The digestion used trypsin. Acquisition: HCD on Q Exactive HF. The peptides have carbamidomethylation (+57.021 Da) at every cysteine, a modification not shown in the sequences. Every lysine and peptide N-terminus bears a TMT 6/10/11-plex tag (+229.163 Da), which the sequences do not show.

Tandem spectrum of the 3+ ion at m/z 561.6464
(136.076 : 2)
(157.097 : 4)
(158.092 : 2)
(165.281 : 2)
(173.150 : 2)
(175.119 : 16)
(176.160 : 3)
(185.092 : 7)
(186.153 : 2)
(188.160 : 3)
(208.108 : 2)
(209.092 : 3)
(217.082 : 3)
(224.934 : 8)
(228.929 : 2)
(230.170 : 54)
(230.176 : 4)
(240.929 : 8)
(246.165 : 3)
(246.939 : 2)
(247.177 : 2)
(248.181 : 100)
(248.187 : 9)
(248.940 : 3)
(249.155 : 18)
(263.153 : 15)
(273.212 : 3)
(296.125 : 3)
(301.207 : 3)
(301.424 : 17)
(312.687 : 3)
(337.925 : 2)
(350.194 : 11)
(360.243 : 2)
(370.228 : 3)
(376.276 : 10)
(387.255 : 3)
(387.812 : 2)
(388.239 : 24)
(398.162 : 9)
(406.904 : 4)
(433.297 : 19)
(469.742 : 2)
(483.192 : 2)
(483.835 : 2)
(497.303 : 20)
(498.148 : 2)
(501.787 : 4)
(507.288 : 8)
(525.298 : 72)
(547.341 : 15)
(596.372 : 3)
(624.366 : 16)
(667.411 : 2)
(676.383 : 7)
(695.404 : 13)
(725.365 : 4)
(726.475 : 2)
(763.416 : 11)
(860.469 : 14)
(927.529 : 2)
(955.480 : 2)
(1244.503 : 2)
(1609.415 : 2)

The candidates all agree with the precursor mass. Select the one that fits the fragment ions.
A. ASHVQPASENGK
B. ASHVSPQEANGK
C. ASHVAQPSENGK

C, i.e. ASHVAQPSENGK.

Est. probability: 99%
Assigned peaks: 157.10 internal-PS-CO, 185.09 internal-PS, 217.08 internal-SE, 230.17 whole tag, 263.15 b(3) 2+, 273.21 a(1), 301.21 b(1), 312.69 b(4) 2+, 360.24 a(2), 370.23 b(2)-H2O, 376.28 y(1), 388.24 b(2), 433.30 y(2), 497.30 a(3), 507.29 b(3)-H2O, 525.30 b(3), 547.34 y(3), 596.37 a(4), 624.37 b(4), 667.41 a(5), 676.38 y(4), 695.40 b(5), 763.42 y(5), 860.47 y(6)